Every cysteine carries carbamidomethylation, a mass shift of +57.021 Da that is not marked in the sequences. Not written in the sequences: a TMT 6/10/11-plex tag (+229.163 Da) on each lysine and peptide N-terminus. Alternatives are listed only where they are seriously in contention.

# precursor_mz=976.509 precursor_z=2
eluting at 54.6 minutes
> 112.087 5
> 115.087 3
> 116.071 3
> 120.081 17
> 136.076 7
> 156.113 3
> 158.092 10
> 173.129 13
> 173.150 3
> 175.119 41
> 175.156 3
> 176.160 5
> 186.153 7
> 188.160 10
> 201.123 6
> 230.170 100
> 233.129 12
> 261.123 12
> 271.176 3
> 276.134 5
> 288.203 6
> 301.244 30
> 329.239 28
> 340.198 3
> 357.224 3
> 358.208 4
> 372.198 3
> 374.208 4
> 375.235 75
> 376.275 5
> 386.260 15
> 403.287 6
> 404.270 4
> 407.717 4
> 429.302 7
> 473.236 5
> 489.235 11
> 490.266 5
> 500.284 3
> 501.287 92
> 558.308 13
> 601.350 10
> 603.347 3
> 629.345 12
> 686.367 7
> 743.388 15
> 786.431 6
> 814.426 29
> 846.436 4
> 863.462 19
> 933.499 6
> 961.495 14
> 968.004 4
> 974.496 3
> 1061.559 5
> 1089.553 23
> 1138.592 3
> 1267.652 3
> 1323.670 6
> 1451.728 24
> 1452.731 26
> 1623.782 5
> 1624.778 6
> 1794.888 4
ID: VGDGAGGAFQPYLDSLR
Chance of being right: 99%
Other candidates: none close
Mods: only the fixed ones
Monoisotopic mass: 1951.0002 Da
Matched intensity: 90%
Bonds covered: 15 of 16
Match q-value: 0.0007
From protein: Signal recognition particle receptor subunit beta (Srprb, P47758)
Organism: Mus musculus
Residues the ladder does not order: P11-Y12
Annotated peaks: 112.087 immonium R-NH3; 120.081 immonium F; 136.076 immonium Y; 158.092 y1-NH3; 173.129 int SL-CO; 175.119 y1; 201.123 int SL; 230.170 intact tag; 233.129 int PY-CO; 261.123 int PY; 271.176 y2-NH3; 276.134 int FQ; 288.203 y2; 301.244 a1; 329.239 b1; 357.224 y3-H2O; 358.208 y3-NH3; 374.208 int PYL; 375.235 y3; 386.260 b2; 473.236 y4-NH3; 489.235 int PYLD; 490.266 y4; 501.287 b3; 558.308 b4; 601.350 a5; 603.347 y5; 629.345 b5; 686.367 b6; 743.388 b7; 786.431 a8; 814.426 b8; 846.436 y7-NH3; 863.462 y7; 933.499 a9; 961.495 b9; 968.004 p-NH3 2+; 974.496 y8-NH3; 1061.559 a10; 1089.553 b10; 1138.592 y9; 1323.670 y12; 1451.728 y14; 1452.731 y14 M+1; 1623.782 y16; 1624.778 y16 M+1

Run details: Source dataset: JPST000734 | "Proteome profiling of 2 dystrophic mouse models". Organism of origin: Mus musculus. The sample: strain: C57BL/6 background; material: tibialis anterior muscle; health: mixed: healthy and Duchenne muscular dystrophy models; time: 16 weeks of age; multiplexed genotypes: wild type, mdx, mdx52 (3 mice each); fraction: IEF fraction 21. Digestion protease: trypsin. The fragmentation method was HCD, and the measurements were made on Q Exactive.